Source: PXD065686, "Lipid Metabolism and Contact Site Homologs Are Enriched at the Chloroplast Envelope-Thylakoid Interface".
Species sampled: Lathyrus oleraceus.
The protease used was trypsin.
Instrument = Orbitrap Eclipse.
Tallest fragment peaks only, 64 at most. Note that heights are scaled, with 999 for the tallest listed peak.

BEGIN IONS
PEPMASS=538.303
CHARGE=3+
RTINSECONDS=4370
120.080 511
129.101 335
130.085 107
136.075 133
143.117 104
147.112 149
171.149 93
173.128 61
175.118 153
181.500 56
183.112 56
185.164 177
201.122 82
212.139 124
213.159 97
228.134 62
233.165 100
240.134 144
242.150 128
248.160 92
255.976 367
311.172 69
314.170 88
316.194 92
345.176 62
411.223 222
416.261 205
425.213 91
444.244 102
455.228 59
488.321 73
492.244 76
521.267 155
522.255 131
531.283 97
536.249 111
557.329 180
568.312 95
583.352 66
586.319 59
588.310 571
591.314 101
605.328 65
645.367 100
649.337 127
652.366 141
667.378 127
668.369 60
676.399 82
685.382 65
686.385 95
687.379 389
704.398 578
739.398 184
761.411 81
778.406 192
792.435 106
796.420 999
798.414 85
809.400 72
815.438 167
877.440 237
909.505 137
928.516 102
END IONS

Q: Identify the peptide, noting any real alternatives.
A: TDKVLFIGSLQYTK
Probability correct: 0.99

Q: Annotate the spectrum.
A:
120.080 → imm F
129.101 → y1-H2O
130.085 → y1-NH3
136.075 → imm Y
147.112 → y1
173.128 → internal-SL-CO
183.112 → internal-SL-H2O
185.164 → internal-VL-CO
201.122 → internal-SL
213.159 → internal-VL
242.150 → internal-LQ
248.160 → y2
345.176 → b3
411.223 → y3
444.244 → b4
488.321 → internal-KVLF
492.244 → internal-SLQY
521.267 → y4-H2O
522.255 → y4-NH3
557.329 → b5
652.366 → y5
676.399 → a6
686.385 → b6-H2O
704.398 → b6
739.398 → y6
778.406 → y7-H2O
796.420 → y7
909.505 → y8

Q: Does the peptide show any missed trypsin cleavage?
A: 1 (after K3).

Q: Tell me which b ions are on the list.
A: b3, b4, b5 and b6.

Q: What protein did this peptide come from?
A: RCK N-terminal domain-containing protein (KIW84_063574, A0A9D4W978, Pisum sativum), residues 516 to 529.

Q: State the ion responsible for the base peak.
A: m/z 796.420 is due to y7, that is, the last 7 residues (GSLQYTK), charge 1+.